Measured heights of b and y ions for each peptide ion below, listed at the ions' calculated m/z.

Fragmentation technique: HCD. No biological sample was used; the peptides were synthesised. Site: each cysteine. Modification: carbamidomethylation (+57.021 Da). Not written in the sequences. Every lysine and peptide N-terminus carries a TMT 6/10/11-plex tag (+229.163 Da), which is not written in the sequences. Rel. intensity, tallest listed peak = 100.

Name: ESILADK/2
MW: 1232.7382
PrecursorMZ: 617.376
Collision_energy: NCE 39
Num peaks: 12
359.213 41 b(1)
376.276 100 y(1)
446.245 47 b(2)
491.303 20 y(2)
559.329 43 b(3)
562.340 33 y(3)
672.413 33 b(4)
675.424 29 y(4)
743.450 15 b(5)
788.508 8 y(5)
858.477 34 b(6)
875.540 19 y(6)

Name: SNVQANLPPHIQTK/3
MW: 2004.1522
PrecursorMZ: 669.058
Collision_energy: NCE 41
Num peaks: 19
317.202 8 b(1)
376.276 28 y(1)
428.266 16 y(5)(2+)
431.245 46 b(2)
476.793 11 y(6)(2+)
477.323 36 y(2)
525.319 16 y(7)(2+)
530.314 48 b(3)
605.382 64 y(3)
644.354 1 b(10)(2+)
658.372 57 b(4)
718.466 46 y(4)
729.409 50 b(5)
815.449 17 b(13)(2+)
843.452 100 b(6)
855.525 20 y(5)
952.578 19 y(6)
956.536 26 b(7)
1049.630 8 y(7)

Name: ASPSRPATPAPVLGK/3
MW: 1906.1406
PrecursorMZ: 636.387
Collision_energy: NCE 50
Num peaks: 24
301.207 61 b(1)
364.716 8 b(5)(2+)
371.755 1 y(5)(2+)
376.276 29 y(1)
388.239 100 b(2)
413.243 3 b(6)(2+)
433.297 72 y(2)
448.761 4 b(7)(2+)
485.292 14 b(3)
499.285 8 b(8)(2+)
546.381 63 y(3)
547.811 6 b(9)(2+)
572.324 22 b(4)
583.330 11 b(10)(2+)
631.856 5 b(11)(2+)
645.450 15 y(4)
681.391 5 b(12)(2+)
728.425 6 b(5)
742.502 32 y(5)
896.515 2 b(7)
910.592 7 y(7)
997.563 3 b(8)
1094.616 4 b(9)
1165.653 4 b(10)

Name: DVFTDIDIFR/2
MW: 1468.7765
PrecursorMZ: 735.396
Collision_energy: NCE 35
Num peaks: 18
175.119 49 y(1)
322.187 9 y(2)
345.197 52 b(1)
435.271 100 y(3)
444.266 26 b(2)
550.298 4 y(4)
591.334 14 b(3)
663.382 43 y(5)
692.382 7 b(4)
778.409 3 y(6)
807.409 41 b(5)
879.457 5 y(7)
920.493 4 b(6)
1026.526 8 y(8)
1035.520 37 b(7)
1125.594 10 y(9)
1148.604 6 b(8)
1295.672 3 b(9)

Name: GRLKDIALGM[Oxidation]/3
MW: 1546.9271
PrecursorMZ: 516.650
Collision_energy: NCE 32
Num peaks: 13
166.053 22 y(1)
222.150 4 b(2)(2+)
223.075 26 y(2)
336.159 9 y(3)
407.196 2 y(4)
443.293 4 b(2)
457.321 2 b(4)(2+)
514.834 100 b(5)(2+)
520.280 7 y(5)
571.377 11 b(6)(2+)
606.895 49 b(7)(2+)
663.437 57 b(8)(2+)
691.948 43 b(9)(2+)